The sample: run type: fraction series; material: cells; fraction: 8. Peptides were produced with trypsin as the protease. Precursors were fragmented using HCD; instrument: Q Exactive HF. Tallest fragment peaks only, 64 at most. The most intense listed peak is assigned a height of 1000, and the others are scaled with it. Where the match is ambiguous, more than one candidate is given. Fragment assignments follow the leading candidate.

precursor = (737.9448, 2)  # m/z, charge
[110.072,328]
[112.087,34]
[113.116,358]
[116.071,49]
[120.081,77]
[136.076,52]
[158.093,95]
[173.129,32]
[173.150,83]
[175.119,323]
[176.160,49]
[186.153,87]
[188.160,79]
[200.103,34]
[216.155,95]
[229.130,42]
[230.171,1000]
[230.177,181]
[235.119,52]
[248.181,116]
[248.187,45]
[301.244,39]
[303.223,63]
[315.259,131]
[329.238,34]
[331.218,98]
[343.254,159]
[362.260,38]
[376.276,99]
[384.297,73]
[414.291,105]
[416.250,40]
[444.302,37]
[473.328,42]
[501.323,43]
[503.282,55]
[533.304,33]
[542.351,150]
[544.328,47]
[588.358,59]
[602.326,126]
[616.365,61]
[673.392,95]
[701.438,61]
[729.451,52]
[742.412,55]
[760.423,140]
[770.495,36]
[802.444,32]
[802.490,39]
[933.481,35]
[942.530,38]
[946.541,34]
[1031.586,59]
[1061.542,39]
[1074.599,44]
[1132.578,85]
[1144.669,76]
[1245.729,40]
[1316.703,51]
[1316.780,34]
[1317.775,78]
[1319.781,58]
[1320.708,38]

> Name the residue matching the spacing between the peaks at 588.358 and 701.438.
Difference 113.080, in line with leucine or isoleucine (L/I) (residue mass 113.084).

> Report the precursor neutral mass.
1473.875 Da, found by subtracting 1.00728 from the m/z and multiplying the difference by 2.

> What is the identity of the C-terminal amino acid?
That is arginine (R).

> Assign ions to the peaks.
mz,ion
175.119,y1
1031.586,y10
1144.669,y11
331.218,b1
444.302,b2
501.323,b3
588.358,b4
701.438,b5
802.490,b6
946.541,b8
1074.599,b9
158.093,y1-NH3
303.223,a1
473.328,a3
112.087,imm R-NH3
230.171,cleaved tag

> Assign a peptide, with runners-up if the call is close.
1. [TMT6plex]-TLGSLTGSQLLR (high, 99%)